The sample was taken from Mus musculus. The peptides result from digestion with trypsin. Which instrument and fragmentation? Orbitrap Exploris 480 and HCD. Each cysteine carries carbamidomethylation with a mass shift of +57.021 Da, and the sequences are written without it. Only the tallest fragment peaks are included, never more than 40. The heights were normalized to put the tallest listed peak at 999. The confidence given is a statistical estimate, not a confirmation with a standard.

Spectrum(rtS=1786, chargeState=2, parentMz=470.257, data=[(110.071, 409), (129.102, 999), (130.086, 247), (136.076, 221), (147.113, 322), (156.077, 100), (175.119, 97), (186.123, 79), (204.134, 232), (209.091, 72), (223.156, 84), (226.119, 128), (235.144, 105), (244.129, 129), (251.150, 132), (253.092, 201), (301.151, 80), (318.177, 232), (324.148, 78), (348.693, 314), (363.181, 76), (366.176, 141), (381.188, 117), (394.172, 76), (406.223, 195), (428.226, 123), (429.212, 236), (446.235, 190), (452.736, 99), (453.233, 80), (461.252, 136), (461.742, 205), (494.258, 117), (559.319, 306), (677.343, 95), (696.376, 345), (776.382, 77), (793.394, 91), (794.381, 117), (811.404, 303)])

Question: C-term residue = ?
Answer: Lysine, written K.

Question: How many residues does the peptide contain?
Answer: Number of residues: 8.

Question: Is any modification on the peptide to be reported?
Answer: No modification to report.

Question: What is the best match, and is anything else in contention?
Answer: KDHLQNGK
Certainty: 0.99

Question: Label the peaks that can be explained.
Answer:
y1	147.11
y2	204.13
y3	318.18
y4	446.24
y5	559.32
y6	696.38
y6^2	348.69
y7	811.40
b2	244.13
b3	381.19
b7	793.39
y1-H2O	129.10
y1-NH3	130.09
y2-H2O	186.12
y3-NH3	301.15
y4-H2O	428.23
y4-NH3	429.21
y7-NH3	794.38
b2-H2O	226.12
b3-H2O	363.18
parent-H2O^2	461.25
parent-NH3^2	461.74
int(HL-CO)	223.16
int(HL)	251.15
int(DH)	253.09
int(DHL)	366.18
H immonium	110.07

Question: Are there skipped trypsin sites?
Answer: Yes: after K1 (1 in all).

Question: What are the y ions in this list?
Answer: y1, y2, y3, y4, y5, y6 and y7.